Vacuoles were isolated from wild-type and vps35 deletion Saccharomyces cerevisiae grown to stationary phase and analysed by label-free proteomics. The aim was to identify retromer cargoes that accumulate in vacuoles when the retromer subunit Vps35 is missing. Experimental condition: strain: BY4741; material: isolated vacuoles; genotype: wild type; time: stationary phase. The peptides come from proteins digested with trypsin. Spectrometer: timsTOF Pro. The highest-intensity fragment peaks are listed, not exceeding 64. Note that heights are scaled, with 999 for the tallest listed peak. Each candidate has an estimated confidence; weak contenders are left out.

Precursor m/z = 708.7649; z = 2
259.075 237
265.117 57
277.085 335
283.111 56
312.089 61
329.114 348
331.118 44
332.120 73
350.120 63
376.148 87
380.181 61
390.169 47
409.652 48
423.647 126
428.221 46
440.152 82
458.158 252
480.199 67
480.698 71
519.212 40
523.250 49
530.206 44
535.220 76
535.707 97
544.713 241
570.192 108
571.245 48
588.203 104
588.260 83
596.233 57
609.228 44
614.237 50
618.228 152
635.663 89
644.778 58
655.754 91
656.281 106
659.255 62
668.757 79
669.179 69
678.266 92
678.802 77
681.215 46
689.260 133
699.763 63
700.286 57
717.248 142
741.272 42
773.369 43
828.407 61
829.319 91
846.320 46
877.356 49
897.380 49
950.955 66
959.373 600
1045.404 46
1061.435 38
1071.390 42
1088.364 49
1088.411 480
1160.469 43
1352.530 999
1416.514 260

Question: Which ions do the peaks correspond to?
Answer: 329.114 (y2 +M(ox)Y) | 458.158 (y3 +E) | 571.245 (y4 +L) | 700.286 (y5 +E) | 829.319 (y6 +E) | 1045.404 (y8 +SE) | 588.203 (b5) | 717.248 (b6 +E) | 423.647 (b7²⁺ +E) | 959.373 (b8 +L) | 480.199 (b8²⁺) | 1088.411 (b9 +E) | 544.713 (b9²⁺) | 618.228 (b10²⁺ +M(ox)) | 265.117 (y2-CH4SO) | 440.152 (y3-H2O) | 570.192 (b5-H2O) | 350.120 (b6-H2O²⁺) | 535.707 (b9-H2O²⁺) | 609.228 (b10-H2O²⁺) | 699.763 (prec-H2O²⁺) | 259.075 (int EM(ox)-H2O) | 277.085 (int EM(ox)) | 390.169 (int LEM(ox)) | 519.212 (int ELEM(ox)) | 480.698 (b8²⁺ M+1)

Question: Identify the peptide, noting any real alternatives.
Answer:
1) HSM(ox)SEEELEM(ox)Y - 99%

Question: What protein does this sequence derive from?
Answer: Probable mannosyltransferase KTR4 (KTR4, P38131), residues 454 to 464.